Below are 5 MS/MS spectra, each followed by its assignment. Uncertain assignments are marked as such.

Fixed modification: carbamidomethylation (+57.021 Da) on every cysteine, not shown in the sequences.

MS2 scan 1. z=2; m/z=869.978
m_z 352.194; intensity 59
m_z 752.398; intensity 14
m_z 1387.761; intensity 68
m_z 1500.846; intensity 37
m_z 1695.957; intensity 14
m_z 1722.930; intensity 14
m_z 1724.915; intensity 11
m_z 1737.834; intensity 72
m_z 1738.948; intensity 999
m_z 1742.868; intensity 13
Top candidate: THLPGFVEQAGALK[Lactyl]AK (confidence 0.30); alternatively THLPGFVEQAGALKAK[Lactyl] (confidence 0.05)
These differ only in where the modification sits.
Peak labels under the best match:
* 1738.948 = precursor
* 1387.761 = y13
* 352.194 = b3
* 1500.846 = y14
* 752.398 = b7

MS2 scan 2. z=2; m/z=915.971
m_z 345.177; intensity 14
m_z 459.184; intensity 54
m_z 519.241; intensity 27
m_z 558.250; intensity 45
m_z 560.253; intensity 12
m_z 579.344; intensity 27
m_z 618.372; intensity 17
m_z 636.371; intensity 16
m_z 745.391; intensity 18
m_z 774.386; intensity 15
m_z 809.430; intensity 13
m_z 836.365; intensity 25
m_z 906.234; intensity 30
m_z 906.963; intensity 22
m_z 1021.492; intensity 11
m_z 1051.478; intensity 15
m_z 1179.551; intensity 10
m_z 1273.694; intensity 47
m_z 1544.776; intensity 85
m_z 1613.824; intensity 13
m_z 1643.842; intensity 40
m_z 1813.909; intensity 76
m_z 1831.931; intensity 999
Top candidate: NSQEVGTYM[Oxidation]LLK[hydroxyisobutyryl]FAK (confidence 0.35)
Peak labels:
* 459.184 = b4
* 1273.694 = y10
* 558.250 = b5
* 579.344 = y4
* 906.963 = precursor-H2O++

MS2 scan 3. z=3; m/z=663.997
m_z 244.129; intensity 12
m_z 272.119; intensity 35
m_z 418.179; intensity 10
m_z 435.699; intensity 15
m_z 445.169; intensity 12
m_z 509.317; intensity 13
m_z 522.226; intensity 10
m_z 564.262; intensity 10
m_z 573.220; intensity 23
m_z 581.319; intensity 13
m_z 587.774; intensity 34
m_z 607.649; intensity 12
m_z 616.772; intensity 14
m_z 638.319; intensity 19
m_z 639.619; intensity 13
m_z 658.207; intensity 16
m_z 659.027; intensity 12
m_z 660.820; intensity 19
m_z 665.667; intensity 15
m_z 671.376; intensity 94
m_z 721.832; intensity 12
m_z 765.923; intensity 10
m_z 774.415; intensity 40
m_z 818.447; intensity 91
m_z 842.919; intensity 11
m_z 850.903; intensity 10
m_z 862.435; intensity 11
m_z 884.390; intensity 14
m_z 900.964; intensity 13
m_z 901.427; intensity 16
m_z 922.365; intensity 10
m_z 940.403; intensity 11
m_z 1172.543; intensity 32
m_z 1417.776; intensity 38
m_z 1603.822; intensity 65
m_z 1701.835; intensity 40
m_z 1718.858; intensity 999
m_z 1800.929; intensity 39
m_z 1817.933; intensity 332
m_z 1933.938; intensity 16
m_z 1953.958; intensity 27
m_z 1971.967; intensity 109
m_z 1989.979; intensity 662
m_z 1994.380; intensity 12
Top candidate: GDVN[Deamidated]GEK[hydroxyisobutyryl]EQKFYTFLK (confidence 0.40)
Peak labels:
* 1718.858 = y13
* 1989.979 = precursor
* 1817.933 = y14
* 671.376 = y5
* 818.447 = y6
* 1603.822 = y12
* 1701.835 = y13-NH3
* 1800.929 = y14-NH3
* 1417.776 = y10
* 272.119 = b3
* 1172.543 = b10
* 573.220 = b6
* 900.964 = y14-NH3++
* 244.129 = a3

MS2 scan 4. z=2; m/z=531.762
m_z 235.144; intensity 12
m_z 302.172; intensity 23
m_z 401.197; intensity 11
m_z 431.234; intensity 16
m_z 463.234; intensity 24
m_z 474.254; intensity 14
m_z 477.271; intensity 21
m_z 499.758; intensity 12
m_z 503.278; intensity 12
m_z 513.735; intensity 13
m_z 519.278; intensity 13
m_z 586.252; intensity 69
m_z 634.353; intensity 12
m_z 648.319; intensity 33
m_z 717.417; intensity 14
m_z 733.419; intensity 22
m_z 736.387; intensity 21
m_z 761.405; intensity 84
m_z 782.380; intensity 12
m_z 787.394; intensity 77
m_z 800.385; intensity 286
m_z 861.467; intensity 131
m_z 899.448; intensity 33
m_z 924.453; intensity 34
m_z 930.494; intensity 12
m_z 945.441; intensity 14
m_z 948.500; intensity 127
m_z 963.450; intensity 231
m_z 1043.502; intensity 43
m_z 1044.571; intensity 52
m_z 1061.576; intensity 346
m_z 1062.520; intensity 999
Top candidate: VYK[hydroxyisobutyryl]EM[Oxidation]YK (confidence 0.90)
Modifications: hydroxyisobutyrylation on K3 and oxidation on M5
Taxon: Mus musculus
Peak labels:
* 1062.520 = precursor
* 800.385 = y5
* 963.450 = y6
* 586.252 = y4
* 899.448 = y6-CH4SO
* 477.271 = b3
* 736.387 = y5-CH4SO
* 945.441 = y6-H2O
* 235.144 = a2
* 782.380 = y5-H2O

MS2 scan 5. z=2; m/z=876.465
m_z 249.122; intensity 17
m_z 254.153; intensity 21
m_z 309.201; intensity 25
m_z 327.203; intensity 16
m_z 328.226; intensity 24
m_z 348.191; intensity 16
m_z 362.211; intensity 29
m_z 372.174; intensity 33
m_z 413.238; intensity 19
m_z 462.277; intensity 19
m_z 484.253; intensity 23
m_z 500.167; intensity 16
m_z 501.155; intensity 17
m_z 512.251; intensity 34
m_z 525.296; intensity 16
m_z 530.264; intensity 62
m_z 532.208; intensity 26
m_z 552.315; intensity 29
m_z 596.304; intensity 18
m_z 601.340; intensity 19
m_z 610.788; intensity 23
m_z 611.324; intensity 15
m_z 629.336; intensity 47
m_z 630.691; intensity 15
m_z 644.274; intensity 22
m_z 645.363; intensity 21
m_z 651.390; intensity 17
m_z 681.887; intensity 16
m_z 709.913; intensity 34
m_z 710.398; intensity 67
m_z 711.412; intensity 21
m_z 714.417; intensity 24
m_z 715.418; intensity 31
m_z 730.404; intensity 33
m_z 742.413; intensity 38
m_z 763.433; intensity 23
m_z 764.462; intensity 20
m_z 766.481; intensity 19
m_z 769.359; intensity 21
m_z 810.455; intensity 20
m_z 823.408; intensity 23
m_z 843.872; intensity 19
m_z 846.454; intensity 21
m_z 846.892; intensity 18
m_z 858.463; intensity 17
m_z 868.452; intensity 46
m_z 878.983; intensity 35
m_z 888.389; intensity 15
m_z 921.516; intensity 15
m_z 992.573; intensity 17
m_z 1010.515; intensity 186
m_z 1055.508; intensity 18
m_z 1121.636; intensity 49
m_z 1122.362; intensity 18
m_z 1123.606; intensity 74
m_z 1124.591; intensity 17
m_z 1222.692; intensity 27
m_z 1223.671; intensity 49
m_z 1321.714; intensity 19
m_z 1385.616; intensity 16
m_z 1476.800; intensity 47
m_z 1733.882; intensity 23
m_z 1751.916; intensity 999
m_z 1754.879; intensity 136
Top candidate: EFGPVVIDYGK[hydroxyisobutyryl]VQSK (confidence 0.25); alternatively EFGPVVIDYGKVQSK[hydroxyisobutyryl] (confidence 0.15)
These differ only in where the modification sits.
Peak labels under the best match:
* 1010.515 = y8
* 1123.606 = y9
* 530.264 = b5
* 629.336 = b6
* 742.413 = b7
* 709.913 = y12++
* 512.251 = b5-H2O
* 362.211 = y3
* 1222.692 = y10
* 714.417 = y6-H2O
* 1321.714 = y11
* 601.340 = a6
* 249.122 = a2
* 611.324 = b6-H2O

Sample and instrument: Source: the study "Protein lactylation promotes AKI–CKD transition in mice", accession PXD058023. The origin of the sample is Mus musculus. Proteins were digested with trypsin. The data come from timsTOF Pro. Fragments with a clear isotope pattern were recalculated as singly charged ions.